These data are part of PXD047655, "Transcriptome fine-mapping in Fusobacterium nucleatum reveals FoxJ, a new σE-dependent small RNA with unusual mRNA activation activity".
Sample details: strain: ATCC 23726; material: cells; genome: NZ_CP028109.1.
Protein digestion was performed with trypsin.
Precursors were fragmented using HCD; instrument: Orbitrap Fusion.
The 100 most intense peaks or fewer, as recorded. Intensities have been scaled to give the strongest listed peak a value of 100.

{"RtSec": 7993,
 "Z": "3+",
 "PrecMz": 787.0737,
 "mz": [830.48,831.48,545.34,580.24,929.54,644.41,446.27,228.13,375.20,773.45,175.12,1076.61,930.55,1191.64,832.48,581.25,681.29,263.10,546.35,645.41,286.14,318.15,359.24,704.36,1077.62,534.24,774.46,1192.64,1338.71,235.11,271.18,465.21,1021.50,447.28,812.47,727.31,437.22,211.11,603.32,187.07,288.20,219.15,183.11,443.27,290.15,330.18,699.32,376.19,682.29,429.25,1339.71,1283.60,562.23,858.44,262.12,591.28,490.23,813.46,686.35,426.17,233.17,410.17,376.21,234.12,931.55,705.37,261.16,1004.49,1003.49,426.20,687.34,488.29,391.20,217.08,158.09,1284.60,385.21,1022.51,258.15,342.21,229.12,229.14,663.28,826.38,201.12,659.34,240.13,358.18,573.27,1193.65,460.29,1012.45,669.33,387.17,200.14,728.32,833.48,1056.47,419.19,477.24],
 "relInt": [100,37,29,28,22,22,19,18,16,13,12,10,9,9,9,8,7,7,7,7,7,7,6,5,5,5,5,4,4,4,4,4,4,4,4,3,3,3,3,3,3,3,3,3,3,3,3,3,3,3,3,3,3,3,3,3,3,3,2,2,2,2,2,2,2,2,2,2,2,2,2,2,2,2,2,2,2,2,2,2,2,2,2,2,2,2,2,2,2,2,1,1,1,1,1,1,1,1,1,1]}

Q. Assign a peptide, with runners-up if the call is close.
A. {"LNFLDTPGYFDFVGEVVSALR": "very strong, 99%"}

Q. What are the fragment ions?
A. y8 830.48, y8+i 831.48, y5 545.34, internal PGYFD 580.24, y9 929.54, y6 644.41, y4 446.27, b2 228.13, b3 375.20, y7 773.45, y1 175.12, y10 1076.61, y9+i 930.55, y11 1191.64, y8+2i 832.48, internal PGYFD+i 581.25, internal FD 263.10, y5+i 546.35, y6+i 645.41, internal VGE 286.14, internal PGY 318.15, y3 359.24, b6 704.36, y10+i 1077.62, y7+i 774.46, y11+i 1192.64, y12 1338.71, internal FD-CO 235.11, y2-NH3 271.18, internal PGYF 465.21, b9 1021.50, y4+i 447.28, y8-H2O 812.47, internal PGYFDF 727.31, b2-NH3 211.11, b5 603.32, internal GE 187.07, y2 288.20, internal FLD 376.19, y4-NH3 429.25, y12+i 1339.71, b11 1283.60, b8 858.44, internal NF 262.12, internal NFLD 490.23, b6-H2O 686.35, internal YFD 426.17, internal FL-CO 233.17, internal FDF 410.17, b3+i 376.21, internal NF-CO 234.12, y9+2i 931.55, b6+i 705.37, internal FL 261.16, b9-H2O+i 1004.49, b9-H2O 1003.49, b6-NH3 687.34, b4 488.29, internal DT 217.08, y1-NH3 158.09, b11+i 1284.60, internal VGEV 385.21, b9+i 1022.51, internal VSA 258.15, y3-NH3 342.21, internal LD 229.12, b2+i 229.14, internal LD-CO 201.12, internal VSA-H2O 240.13, b3-NH3 358.18, y11+2i 1193.65, a4 460.29, a2 200.14, internal PGYFDF+i 728.32, y8+3i 833.48, internal TPGY 419.19, internal FLDT 477.24

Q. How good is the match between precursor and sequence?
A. Against the calculated m/z of 787.0705, the error is +4.1 ppm.

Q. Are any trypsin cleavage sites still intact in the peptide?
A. No site was missed.